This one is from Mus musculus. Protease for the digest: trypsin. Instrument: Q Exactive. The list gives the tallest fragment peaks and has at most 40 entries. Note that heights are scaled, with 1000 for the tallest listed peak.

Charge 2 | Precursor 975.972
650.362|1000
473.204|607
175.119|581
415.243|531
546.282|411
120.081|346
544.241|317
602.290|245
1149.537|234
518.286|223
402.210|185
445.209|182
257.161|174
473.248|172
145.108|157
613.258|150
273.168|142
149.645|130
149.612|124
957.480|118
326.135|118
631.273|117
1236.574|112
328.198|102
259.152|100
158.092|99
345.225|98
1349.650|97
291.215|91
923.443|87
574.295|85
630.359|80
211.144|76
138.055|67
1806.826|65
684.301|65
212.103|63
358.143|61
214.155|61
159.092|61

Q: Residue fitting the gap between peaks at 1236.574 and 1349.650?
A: Subtraction gives 113.076, which matches the residue mass of leucine or isoleucine (L/I) (113.084).

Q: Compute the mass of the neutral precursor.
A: 1949.929 Da, the result of (m/z minus 1.00728) times 2.

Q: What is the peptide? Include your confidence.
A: (+144.10)-QEAELSPEMISSGSWR [confident]

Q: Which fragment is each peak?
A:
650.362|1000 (?)
473.204|607 (?)
175.119|581 (y1)
415.243|531 (?)
546.282|411 (?)
120.081|346 (?)
544.241|317 (?)
602.290|245 (b4)
1149.537|234 (y10)
518.286|223 (?)
402.210|185 (b2)
445.209|182 (?)
257.161|174 (?)
473.248|172 (b3)
145.108|157 (whole tag)
613.258|150 (?)
273.168|142 (b1)
149.645|130 (?)
149.612|124 (?)
957.480|118 (?)
326.135|118 (?)
631.273|117 (?)
1236.574|112 (y11)
328.198|102 (?)
259.152|100 (?)
158.092|99 (y1-NH3)
345.225|98 (?)
1349.650|97 (y12)
291.215|91 (?)
923.443|87 (y8)
574.295|85 (a4)
630.359|80 (?)
211.144|76 (?)
138.055|67 (?)
1806.826|65 (?)
684.301|65 (?)
212.103|63 (?)
358.143|61 (int(PEM))
214.155|61 (?)
159.092|61 (W immonium)

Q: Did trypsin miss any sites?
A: None were missed.

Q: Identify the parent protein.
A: Phenylalanine--tRNA ligase alpha subunit (Farsa, Q8C0C7), residues 188 to 203.

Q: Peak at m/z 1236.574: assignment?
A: The peak at m/z 1236.574 is y11: the last 11 residues (SPEMISSGSWR), charge 1+.